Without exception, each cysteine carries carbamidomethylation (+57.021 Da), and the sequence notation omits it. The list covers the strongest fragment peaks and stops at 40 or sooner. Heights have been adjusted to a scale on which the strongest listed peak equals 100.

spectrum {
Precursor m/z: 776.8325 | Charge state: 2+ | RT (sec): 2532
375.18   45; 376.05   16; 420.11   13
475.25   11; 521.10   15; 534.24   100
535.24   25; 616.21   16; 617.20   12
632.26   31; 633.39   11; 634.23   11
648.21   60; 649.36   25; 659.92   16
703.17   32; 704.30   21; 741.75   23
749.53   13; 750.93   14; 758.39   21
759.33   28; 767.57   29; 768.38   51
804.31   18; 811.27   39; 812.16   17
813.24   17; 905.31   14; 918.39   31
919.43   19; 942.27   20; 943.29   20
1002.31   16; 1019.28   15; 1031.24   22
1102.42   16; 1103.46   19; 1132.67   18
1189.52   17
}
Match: YAESCMYNPVYR - 99%
PTMs: only the fixed ones; Matched intensity: 44%; Backbone bonds with an ion: 7 of 11; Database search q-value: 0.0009; Stretches of unproven order: Y1-A2, P9-R12
Interpreted peaks: 420.11 is y(3)-NH3, 534.24 is y(4), 535.24 is y(4) iso1, 648.21 is y(5), 649.36 is y(5) iso1, 659.92 is y(10)++, 767.57 is precursor-H2O++, 811.27 is y(6), 812.16 is y(6) iso1, 905.31 is b(7), 942.27 is y(7), 1002.31 is b(8)-NH3, 1019.28 is b(8), 1102.42 is y(8), 1189.52 is y(9)

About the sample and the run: Protein digestion was performed with trypsin. Fragmentation | CID. Fragment tolerance: 0.5 m/z.